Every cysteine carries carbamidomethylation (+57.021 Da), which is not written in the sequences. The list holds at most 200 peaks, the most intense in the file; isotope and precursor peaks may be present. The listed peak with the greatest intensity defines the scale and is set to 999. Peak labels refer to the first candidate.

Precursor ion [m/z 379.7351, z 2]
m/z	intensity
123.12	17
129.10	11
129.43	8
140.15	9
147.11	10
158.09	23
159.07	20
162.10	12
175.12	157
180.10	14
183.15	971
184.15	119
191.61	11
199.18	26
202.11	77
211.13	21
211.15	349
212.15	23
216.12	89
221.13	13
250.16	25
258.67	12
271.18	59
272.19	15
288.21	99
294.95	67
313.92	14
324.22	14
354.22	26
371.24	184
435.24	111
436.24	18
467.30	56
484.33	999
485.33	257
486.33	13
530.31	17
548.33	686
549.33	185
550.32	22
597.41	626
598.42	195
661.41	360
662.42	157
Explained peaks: y1 +R 175.12, y2 +I 288.21, y3 +M[Oxidation] 435.24, y4 +I 548.33, y5 +L 661.41, b2 +PL 211.15, y1-NH3 158.09, y2-NH3 271.18, y3-CH4SO 371.24, y4-CH4SO 484.33, y4-H2O 530.31, y5-CH4SO 597.41, a2 183.15, a2 iso1 184.15, b2 iso1 212.15, y3 iso1 436.24, y4-CH4SO iso1 485.33, y4-CH4SO iso2 486.33, y4 iso1 549.33, y5-CH4SO iso1 598.42, y5 iso1 662.42
Likeliest peptide: PLIM[Oxidation]IR [weak, 60%]; PLLM[Oxidation]LR [very weak, 35%]
Mass alone cannot separate the I and L versions.

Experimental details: Sample source (organism): Homo sapiens. Digestion protease: trypsin. Fragmentation by HCD.